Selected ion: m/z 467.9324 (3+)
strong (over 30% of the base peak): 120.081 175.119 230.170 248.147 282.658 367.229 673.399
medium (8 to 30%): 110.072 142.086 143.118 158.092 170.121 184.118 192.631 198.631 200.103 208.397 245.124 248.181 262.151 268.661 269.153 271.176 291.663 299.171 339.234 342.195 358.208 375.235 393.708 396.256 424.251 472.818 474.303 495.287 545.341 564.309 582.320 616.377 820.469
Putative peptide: (tmt)-HQSFGAAVLSR, confident
Chemical formula: C59[13C]4H101N18[15N]O17 | Intensity explained: 80% | Protein's organism: Homo sapiens | Neutral mass: 1400.775 Da | Order not fixed by the main ion series: none
Interpreted peaks: 110.072 (imm H) | 120.081 (imm F) | 158.092 (y1-NH3) | 175.119 (y1) | 184.118 (b1 2+) | 200.103 (GAA internal) | 230.170 (tag ion) | 245.124 (y2-NH3) | 248.147 (b2 2+) | 262.151 (y2) | 282.658 (b3-H2O 2+) | 291.663 (b3 2+) | 299.171 (GAAV internal) | 339.234 (a1) | 358.208 (y3-NH3) | 367.229 (b1) | 375.235 (y3) | 393.708 (b5 2+) | 474.303 (y4) | 495.287 (b2) | 545.341 (y5) | 564.309 (b3-H2O) | 582.320 (b3) | 616.377 (y6) | 673.399 (y7) | 820.469 (y8)

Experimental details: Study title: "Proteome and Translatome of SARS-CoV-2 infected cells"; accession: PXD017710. This sample is of Homo sapiens origin. The sample: run type: fraction series; material: cells; fraction: 8. The proteins underwent trypsin digestion. Mass spectrometer Q Exactive HF, fragmentation HCD.